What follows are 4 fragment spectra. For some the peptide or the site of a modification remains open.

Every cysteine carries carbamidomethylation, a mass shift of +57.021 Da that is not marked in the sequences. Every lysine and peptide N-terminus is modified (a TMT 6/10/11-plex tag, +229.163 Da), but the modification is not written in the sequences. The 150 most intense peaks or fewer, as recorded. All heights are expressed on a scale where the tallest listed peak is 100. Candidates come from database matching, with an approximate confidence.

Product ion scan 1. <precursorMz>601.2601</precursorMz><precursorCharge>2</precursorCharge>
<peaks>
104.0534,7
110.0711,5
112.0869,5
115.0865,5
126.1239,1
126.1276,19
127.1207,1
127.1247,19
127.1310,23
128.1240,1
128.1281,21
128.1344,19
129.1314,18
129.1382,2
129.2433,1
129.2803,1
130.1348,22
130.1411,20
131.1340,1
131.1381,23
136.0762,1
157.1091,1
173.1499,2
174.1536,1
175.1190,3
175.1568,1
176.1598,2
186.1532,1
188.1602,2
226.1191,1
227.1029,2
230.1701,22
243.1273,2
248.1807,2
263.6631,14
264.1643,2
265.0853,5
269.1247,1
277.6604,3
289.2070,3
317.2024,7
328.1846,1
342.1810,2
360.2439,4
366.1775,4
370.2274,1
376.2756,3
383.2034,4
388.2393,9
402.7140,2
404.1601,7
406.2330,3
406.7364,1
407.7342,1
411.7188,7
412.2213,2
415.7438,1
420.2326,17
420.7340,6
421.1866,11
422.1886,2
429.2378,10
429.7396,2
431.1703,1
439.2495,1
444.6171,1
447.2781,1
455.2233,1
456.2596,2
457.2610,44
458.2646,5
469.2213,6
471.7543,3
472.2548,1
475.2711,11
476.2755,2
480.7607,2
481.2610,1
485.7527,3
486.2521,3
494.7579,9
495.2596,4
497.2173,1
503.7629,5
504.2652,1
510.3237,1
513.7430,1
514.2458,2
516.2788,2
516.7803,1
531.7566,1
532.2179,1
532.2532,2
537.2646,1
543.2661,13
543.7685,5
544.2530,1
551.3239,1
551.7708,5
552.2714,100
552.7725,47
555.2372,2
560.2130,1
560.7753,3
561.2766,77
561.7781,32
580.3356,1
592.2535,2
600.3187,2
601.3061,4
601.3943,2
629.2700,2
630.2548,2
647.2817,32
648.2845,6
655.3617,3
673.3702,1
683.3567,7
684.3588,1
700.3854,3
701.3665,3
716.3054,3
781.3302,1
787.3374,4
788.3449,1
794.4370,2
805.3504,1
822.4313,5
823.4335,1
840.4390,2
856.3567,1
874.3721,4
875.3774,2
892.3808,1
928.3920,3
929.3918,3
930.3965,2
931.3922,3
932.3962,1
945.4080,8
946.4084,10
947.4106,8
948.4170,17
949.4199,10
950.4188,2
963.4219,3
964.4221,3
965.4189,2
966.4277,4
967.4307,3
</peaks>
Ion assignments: [(265.0853, "y2"), (421.1866, "y3"), (647.2817, "y5"), (317.2024, "b1"), (388.2393, "b2"), (555.2372, "b3"), (781.3302, "b5"), (469.2213, "b6++"), (404.1601, "y3-NH3"), (532.2179, "y4-H2O"), (629.2700, "y5-H2O"), (630.2548, "y5-NH3"), (716.3054, "y6-H3PO4"), (787.3374, "y7-H3PO4"), (370.2274, "b2-H2O"), (457.2610, "b3-H3PO4"), (683.3567, "b5-H3PO4"), (420.2326, "b6-H3PO4++"), (485.7527, "b7-H3PO4++"), (289.2070, "a1"), (360.2439, "a2"), (552.2714, "parent-H3PO4++"), (592.2535, "parent-H2O++"), (227.1029, "internal-PE"), (383.2034, "internal-PER"), (514.2458, "internal-PERM"), (104.0534, "immonium M"), (112.0869, "immonium R-NH3"), (230.1701, "intact tag"), (126.1239, "reporter ion"), (126.1276, "reporter ion"), (127.1207, "reporter ion"), (127.1247, "reporter ion"), (127.1310, "reporter ion"), (128.1240, "reporter ion"), (128.1281, "reporter ion"), (128.1344, "reporter ion"), (129.1314, "reporter ion"), (129.1382, "reporter ion"), (130.1348, "reporter ion"), (130.1411, "reporter ion"), (131.1340, "reporter ion"), (131.1381, "reporter ion"), (420.7340, "b6-H3PO4++ isotope"), (422.1886, "y3 isotope"), (458.2646, "b3-H3PO4 isotope"), (486.2521, "b7-H3PO4++ isotope"), (552.7725, "parent-H3PO4++ isotope"), (648.2845, "y5 isotope"), (684.3588, "b5-H3PO4 isotope"), (788.3449, "y7-H3PO4 isotope")]
Leading candidate: SAS(ph)PERMD (high)

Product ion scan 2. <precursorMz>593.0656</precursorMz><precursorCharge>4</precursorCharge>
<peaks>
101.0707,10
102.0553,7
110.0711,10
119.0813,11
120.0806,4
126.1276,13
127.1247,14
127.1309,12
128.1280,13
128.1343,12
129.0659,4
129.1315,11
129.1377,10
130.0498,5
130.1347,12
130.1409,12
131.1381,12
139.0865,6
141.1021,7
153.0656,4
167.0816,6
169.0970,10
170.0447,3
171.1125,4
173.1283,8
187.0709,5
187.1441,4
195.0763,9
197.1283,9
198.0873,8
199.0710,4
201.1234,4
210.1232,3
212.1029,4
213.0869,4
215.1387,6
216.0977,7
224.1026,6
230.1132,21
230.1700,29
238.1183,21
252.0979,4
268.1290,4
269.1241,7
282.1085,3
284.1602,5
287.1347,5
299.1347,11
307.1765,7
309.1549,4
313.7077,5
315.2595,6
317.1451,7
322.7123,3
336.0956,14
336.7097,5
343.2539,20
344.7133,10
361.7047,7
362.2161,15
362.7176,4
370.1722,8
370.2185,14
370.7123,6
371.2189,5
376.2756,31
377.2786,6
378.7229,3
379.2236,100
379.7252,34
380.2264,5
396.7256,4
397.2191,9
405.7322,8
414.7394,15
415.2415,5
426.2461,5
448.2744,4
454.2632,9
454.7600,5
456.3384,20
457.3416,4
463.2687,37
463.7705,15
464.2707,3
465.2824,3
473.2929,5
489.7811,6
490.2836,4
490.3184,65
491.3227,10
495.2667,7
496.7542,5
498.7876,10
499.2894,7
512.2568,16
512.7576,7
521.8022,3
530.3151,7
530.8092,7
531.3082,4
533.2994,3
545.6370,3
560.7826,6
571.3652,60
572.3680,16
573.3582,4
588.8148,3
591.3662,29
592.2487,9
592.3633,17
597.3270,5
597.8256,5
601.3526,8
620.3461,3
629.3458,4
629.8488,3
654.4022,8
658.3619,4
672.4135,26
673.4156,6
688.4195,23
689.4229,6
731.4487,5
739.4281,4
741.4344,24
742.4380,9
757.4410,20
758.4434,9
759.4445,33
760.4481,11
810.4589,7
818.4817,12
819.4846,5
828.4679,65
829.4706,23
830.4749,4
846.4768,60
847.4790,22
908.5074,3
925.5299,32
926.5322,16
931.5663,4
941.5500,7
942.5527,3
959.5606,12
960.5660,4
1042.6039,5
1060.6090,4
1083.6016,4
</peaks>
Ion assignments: [(376.2756, "y1"), (490.3184, "y2"), (591.3662, "y3"), (688.4195, "y4"), (344.7133, "y4++"), (512.2568, "y7++"), (343.2539, "b1"), (456.3384, "b2"), (571.3652, "b3"), (672.4135, "b4"), (759.4445, "b5"), (846.4768, "b6"), (959.5606, "b7"), (1060.6090, "b8"), (473.2929, "y2-NH3"), (573.3582, "y3-H2O"), (757.4410, "y5-H3PO4"), (379.2236, "y5-H3PO4++"), (414.7394, "y6-H3PO4++"), (925.5299, "y7-H3PO4"), (463.2687, "y7-H3PO4++"), (498.7876, "y8-H3PO4++"), (1083.6016, "y9-H3PO4"), (654.4022, "b4-H2O"), (741.4344, "b5-H2O"), (828.4679, "b6-H2O"), (941.5500, "b7-H2O"), (1042.6039, "b8-H2O"), (315.2595, "a1"), (731.4487, "a5"), (818.4817, "a6"), (931.5663, "a7"), (141.1021, "internal-AP-CO"), (169.0970, "internal-AP"), (173.1283, "internal-SL-CO"), (187.1441, "internal-LT-CO"), (197.1283, "internal-LT-H2O"), (198.0873, "internal-QS-H2O"), (201.1234, "internal-SL"), (212.1029, "internal-TQ-H2O"), (215.1387, "internal-LT"), (216.0977, "internal-QS"), (230.1132, "internal-TQ"), (269.1241, "internal-QSA-H2O"), (287.1347, "internal-QSA"), (299.1347, "internal-TQS-H2O"), (317.1451, "internal-TQS"), (336.0956, "internal-PAS(ph)"), (101.0707, "immonium Q"), (230.1700, "intact tag"), (126.1276, "reporter ion"), (127.1247, "reporter ion"), (127.1309, "reporter ion"), (128.1280, "reporter ion"), (128.1343, "reporter ion"), (129.1315, "reporter ion"), (129.1377, "reporter ion"), (130.1347, "reporter ion"), (130.1409, "reporter ion"), (131.1381, "reporter ion"), (377.2786, "y1 isotope"), (379.7252, "y5-H3PO4++ isotope"), (380.2264, "y5-H3PO4++ 2nd isotope"), (415.2415, "y6-H3PO4++ isotope"), (457.3416, "b2 isotope"), (463.7705, "y7-H3PO4++ isotope"), (464.2707, "y7-H3PO4++ 2nd isotope"), (491.3227, "y2 isotope"), (499.2894, "y8-H3PO4++ isotope"), (512.7576, "y7++ isotope"), (572.3680, "b3 isotope"), (673.4156, "b4 isotope"), (689.4229, "y4 isotope"), (742.4380, "b5-H2O isotope"), (758.4434, "y5-H3PO4 isotope"), (760.4481, "b5 isotope"), (819.4846, "a6 isotope"), (829.4706, "b6-H2O isotope"), (830.4749, "b6-H2O 2nd isotope"), (847.4790, "b6 isotope"), (926.5322, "y7-H3PO4 isotope"), (942.5527, "b7-H2O isotope"), (960.5660, "b7 isotope")]
Leading candidate: ILDTSSLTQSAPAS(ph)PTNK (high)

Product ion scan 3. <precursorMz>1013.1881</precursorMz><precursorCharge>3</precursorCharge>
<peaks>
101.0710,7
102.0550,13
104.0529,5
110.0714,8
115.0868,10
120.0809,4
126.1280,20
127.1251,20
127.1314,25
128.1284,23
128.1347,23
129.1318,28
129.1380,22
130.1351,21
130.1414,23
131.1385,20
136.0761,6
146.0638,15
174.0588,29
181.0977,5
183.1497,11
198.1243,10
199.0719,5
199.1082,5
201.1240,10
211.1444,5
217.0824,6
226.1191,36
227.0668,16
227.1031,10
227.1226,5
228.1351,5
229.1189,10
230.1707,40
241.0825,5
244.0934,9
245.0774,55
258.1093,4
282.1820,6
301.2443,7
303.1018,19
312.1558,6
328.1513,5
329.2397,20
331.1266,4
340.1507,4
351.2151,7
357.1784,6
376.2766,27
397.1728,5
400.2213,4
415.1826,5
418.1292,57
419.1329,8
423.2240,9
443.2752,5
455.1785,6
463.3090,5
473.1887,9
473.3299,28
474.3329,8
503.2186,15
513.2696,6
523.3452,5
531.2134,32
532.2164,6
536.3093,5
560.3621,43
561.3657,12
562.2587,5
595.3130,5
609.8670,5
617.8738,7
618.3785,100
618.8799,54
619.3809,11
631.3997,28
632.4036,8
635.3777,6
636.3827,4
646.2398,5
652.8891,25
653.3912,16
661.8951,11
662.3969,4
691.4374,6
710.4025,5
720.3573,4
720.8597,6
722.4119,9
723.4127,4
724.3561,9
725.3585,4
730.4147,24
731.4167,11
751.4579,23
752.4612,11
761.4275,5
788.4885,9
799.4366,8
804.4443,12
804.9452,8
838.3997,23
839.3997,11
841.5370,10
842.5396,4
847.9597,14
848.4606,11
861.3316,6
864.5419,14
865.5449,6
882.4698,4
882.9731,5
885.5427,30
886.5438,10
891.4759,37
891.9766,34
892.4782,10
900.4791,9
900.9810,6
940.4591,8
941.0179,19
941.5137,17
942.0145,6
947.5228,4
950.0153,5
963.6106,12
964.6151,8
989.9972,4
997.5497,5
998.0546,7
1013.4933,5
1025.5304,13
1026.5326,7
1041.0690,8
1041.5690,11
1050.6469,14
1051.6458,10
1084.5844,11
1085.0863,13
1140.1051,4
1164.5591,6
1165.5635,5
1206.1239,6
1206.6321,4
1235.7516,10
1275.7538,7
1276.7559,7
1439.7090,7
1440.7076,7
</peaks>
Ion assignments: [(376.2766, "y1"), (473.3299, "y2"), (730.4147, "y4"), (562.2587, "y7++"), (329.2397, "b1"), (523.3452, "b3"), (751.4579, "b5"), (864.5419, "b6"), (963.6106, "b7"), (1050.6469, "b8"), (1275.7538, "b10"), (799.4366, "y5-H3PO4"), (400.2213, "y5-H3PO4++"), (1025.5304, "y7-H3PO4"), (513.2696, "y7-H3PO4++"), (1439.7090, "y11-H3PO4"), (720.3573, "y11-H3PO4++"), (301.2443, "a1"), (101.0710, "immonium Q"), (102.0550, "immonium E"), (230.1707, "intact tag"), (126.1280, "reporter ion"), (127.1251, "reporter ion"), (127.1314, "reporter ion"), (128.1284, "reporter ion"), (128.1347, "reporter ion"), (129.1318, "reporter ion"), (129.1380, "reporter ion"), (130.1351, "reporter ion"), (130.1414, "reporter ion"), (131.1385, "reporter ion"), (474.3329, "y2 isotope"), (720.8597, "y11-H3PO4++ isotope"), (731.4167, "y4 isotope"), (752.4612, "b5 isotope"), (865.5449, "b6 isotope"), (964.6151, "b7 isotope"), (1026.5326, "y7-H3PO4 isotope"), (1051.6458, "b8 isotope"), (1276.7559, "b10 isotope"), (1440.7076, "y11-H3PO4 isotope")]
Leading candidate: VPPLDLVSPQPQPETSPES(ph)PCPK (high)

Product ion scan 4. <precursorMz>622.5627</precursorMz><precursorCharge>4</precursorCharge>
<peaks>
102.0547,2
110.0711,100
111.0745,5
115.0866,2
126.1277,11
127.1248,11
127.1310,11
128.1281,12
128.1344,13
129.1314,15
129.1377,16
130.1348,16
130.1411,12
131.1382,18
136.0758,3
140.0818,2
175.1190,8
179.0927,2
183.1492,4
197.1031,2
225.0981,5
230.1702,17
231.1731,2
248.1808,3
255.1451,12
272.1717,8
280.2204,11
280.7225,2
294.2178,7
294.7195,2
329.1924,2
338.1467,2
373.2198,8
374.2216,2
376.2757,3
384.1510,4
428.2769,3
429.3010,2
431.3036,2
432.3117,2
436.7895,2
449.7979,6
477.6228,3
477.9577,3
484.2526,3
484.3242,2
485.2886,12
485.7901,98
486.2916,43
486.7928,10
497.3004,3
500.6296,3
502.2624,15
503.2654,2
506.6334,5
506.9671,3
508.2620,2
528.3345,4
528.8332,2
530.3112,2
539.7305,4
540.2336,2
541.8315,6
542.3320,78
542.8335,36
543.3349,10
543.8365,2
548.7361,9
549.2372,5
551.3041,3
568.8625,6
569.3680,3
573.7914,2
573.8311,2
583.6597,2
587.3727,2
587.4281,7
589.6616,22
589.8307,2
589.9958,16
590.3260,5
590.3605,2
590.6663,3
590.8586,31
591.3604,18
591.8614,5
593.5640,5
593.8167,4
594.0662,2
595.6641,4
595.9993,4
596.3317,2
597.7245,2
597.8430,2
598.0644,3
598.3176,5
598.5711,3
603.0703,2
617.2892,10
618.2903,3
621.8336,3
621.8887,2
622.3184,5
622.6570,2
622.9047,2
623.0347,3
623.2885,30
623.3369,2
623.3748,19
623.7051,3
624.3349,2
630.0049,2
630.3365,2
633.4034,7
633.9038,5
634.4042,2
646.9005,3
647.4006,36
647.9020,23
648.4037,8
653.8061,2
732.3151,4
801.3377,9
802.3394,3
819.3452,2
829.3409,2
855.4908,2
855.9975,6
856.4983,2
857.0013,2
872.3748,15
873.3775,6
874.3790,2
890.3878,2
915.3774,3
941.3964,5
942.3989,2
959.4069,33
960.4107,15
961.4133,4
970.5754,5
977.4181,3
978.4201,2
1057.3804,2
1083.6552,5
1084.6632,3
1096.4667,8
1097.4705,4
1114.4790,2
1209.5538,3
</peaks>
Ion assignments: [(175.1190, "y1"), (272.1717, "y2"), (373.2198, "y3"), (502.2624, "y4"), (617.2892, "y5"), (732.3151, "y6"), (819.3452, "y7"), (890.3878, "y8"), (1057.3804, "y9"), (597.7245, "y10++"), (587.4281, "b1"), (294.2178, "b1++"), (428.2769, "b5++"), (970.5754, "b6"), (485.7901, "b6++"), (1083.6552, "b7"), (542.3320, "b7++"), (590.8586, "b8++"), (647.4006, "b9++"), (477.6228, "b10+++"), (255.1451, "y2-NH3"), (484.2526, "y4-H2O"), (801.3377, "y7-H2O"), (872.3748, "y8-H2O"), (959.4069, "y9-H3PO4"), (1096.4667, "y10-H3PO4"), (548.7361, "y10-H3PO4++"), (1209.5538, "y11-H3PO4"), (653.8061, "y12-H3PO4++"), (598.0644, "parent-H3PO4++++"), (384.1510, "internal-PGGGD"), (102.0547, "immonium E"), (110.0711, "immonium H"), (230.1702, "intact tag"), (126.1277, "reporter ion"), (127.1248, "reporter ion"), (127.1310, "reporter ion"), (128.1281, "reporter ion"), (128.1344, "reporter ion"), (129.1314, "reporter ion"), (129.1377, "reporter ion"), (130.1348, "reporter ion"), (130.1411, "reporter ion"), (131.1382, "reporter ion"), (111.0745, "immonium H isotope"), (231.1731, "intact tag isotope"), (294.7195, "b1++ isotope"), (374.2216, "y3 isotope"), (477.9577, "b10+++ isotope"), (486.2916, "b6++ isotope"), (486.7928, "b6++ 2nd isotope"), (503.2654, "y4 isotope"), (542.8335, "b7++ isotope"), (543.3349, "b7++ 2nd isotope"), (543.8365, "b7++ 3rd isotope"), (549.2372, "y10-H3PO4++ isotope"), (591.3604, "b8++ isotope"), (591.8614, "b8++ 2nd isotope"), (598.3176, "parent-H3PO4++++ isotope"), (598.5711, "parent-H3PO4++++ 2nd isotope"), (618.2903, "y5 isotope"), (647.9020, "b9++ isotope"), (648.4037, "b9++ 2nd isotope"), (802.3394, "y7-H2O isotope"), (873.3775, "y8-H2O isotope"), (874.3790, "y8-H2O 2nd isotope"), (960.4107, "y9-H3PO4 isotope"), (961.4133, "y9-H3PO4 2nd isotope"), (1084.6632, "b7 isotope"), (1097.4705, "y10-H3PO4 isotope")]
Leading candidate: KPGGGDLPLHS(ph)ASDDETPR (low); or KPGGGDLPLHSAS(ph)DDETPR (low)
Positional isomers that this scan does not fully resolve.

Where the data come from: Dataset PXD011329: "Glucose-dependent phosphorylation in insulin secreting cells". The sample was obtained from Rattus norvegicus. RIPA lysis, TCEP reduction, iodoacetamide alkylation, methanol/chloroform precipitation, trypsin/LysC digestion, TMT10plex labelling and pooling, TiO2 phosphopeptide enrichment; nano RP-LC MS/MS on an LTQ Orbitrap Elite with C18 PepMap columns. For digestion, trypsin was used. The experiment used LTQ Orbitrap Elite as its mass spectrometer.